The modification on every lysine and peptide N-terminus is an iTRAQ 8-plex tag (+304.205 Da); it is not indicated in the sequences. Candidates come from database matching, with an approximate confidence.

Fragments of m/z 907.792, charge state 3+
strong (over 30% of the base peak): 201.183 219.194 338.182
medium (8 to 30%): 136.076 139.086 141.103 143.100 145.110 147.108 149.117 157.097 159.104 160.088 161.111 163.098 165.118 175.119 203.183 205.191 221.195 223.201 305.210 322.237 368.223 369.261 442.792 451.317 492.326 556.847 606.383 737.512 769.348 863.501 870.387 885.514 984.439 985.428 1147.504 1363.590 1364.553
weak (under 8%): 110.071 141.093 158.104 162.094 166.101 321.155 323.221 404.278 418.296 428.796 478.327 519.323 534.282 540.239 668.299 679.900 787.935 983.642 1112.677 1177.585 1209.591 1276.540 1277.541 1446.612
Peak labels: 175.119 = y1 +R; 338.182 = y2 +Y; 540.239 = y4 +SD; 668.299 = y5 +Q; 769.348 = y6 +T; 870.387 = y7 +T; 984.439 = y8 +N; 1147.504 = y9 +Y; 1276.540 = y10 +E; 1363.590 = y11 +S; 737.512 = b1 +K; 369.261 = b1++; 442.792 = b2++ +F; 983.642 = b3 +V; 492.326 = b3++; 1112.677 = b4 +E; 556.847 = b4++; 606.383 = b5++ +V; 679.900 = b6++ +M[Oxidation]; 787.935 = b8++ +SE; 321.155 = y2-NH3; 1446.612 = y12-CH4SO; 136.076 = immonium Y; 305.210 = cleaved tag; 1277.541 = y10 isotope
Call: KFVEVM[Oxidation]SEYNTTQSDYR [0.99]
PTMs: oxidation on M6
Theoretical neutral mass: 2720.3577 Da
Neutral mass: 2720.354 Da
Residues the ladder does not order: S14-D15

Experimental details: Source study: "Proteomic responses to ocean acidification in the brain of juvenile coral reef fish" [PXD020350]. The specimen is from Acanthochromis polyacanthus. The digestion used trypsin. Instrument of acquisition: Q Exactive HF.